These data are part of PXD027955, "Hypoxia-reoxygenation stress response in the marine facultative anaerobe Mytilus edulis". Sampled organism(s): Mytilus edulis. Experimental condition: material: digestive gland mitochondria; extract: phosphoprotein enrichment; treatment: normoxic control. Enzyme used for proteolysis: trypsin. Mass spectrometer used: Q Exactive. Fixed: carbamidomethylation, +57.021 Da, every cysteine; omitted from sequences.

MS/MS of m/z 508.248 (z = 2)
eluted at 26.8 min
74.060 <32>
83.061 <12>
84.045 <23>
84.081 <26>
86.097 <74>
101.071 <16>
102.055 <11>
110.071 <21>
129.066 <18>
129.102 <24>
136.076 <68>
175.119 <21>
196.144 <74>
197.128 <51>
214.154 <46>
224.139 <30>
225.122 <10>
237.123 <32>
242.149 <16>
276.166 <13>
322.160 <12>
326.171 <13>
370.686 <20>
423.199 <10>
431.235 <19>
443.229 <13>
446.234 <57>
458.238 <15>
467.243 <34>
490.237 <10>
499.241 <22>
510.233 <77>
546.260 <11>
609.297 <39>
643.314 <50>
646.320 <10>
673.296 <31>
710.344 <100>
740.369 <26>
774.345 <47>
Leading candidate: QLTYSM[+15.9949]TR
Reliability: 0.99
Mods: oxidation on M6
Molecular formula: C42H70N12O15S
Taxon: Mytilus edulis
Measured neutral mass: 1014.481 Da
Interpreted peaks: y1 = 175.119; y2 = 276.166; y3 = 423.199; y4 = 510.233; y5 = 673.296; y6 = 774.345; b2 = 242.149; y4-CH4SO = 446.234; y5-CH4SO = 609.297; y6-CH4SO = 710.344; b2-H2O = 224.139; b2-NH3 = 225.122; b3-NH3 = 326.171; a1 = 101.071; a2 = 214.154; p-H2O(2+) = 499.241; T immonium = 74.060; Q-NH3 immonium = 84.045; L/I immonium = 86.097; Y immonium = 136.076